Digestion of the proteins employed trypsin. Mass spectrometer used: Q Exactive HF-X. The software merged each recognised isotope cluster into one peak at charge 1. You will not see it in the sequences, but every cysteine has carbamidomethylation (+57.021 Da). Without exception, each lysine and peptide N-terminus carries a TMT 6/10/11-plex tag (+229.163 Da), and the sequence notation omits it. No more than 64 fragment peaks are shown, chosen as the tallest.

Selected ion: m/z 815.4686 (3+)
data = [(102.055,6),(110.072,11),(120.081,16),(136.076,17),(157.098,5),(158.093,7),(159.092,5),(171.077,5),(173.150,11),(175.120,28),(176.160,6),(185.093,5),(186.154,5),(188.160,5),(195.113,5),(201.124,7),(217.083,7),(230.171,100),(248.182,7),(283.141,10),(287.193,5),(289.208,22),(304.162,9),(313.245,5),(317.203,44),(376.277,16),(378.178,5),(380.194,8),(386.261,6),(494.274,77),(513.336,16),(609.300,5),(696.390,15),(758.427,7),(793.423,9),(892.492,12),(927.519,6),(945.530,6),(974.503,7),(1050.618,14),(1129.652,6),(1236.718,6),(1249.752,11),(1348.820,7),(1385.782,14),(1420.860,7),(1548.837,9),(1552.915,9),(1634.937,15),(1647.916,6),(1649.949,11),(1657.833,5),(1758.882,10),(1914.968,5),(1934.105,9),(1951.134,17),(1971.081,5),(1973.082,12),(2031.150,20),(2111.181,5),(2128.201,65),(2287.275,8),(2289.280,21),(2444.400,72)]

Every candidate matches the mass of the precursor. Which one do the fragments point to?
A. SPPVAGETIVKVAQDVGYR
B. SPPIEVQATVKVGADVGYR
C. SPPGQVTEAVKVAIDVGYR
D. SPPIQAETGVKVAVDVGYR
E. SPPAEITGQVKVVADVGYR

SPPGQVTEAVKVAIDVGYR, listed as C. For the b and y ions, the match counts are 8 for A, 8 for B, 15 for C, 8 for D and 8 for E.

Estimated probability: 99%
Ion assignments: 102.055 [imm(E)]; 136.076 [imm(Y)]; 157.098 [int VG]; 158.093 [y1-NH3]; 175.120 [y1]; 195.113 [int PP]; 201.124 [int VT]; 230.171 [tag ion]; 283.141 [int PGQ]; 289.208 [a1]; 317.203 [b1]; 378.178 [y3-NH3]; 380.194 [int PPGQ]; 386.261 [a2]; 494.274 [y4]; 609.300 [y5]; 696.390 [b5]; 793.423 [y7]; 892.492 [y8]; 1249.752 [y9]; 1348.820 [y10]; 1552.915 [b11]; 1649.949 [y13]; 1934.105 [y16]; 1951.134 [b15]; 2031.150 [y17]; 2111.181 [y18-NH3]; 2128.201 [y18]; 2444.400 [prec]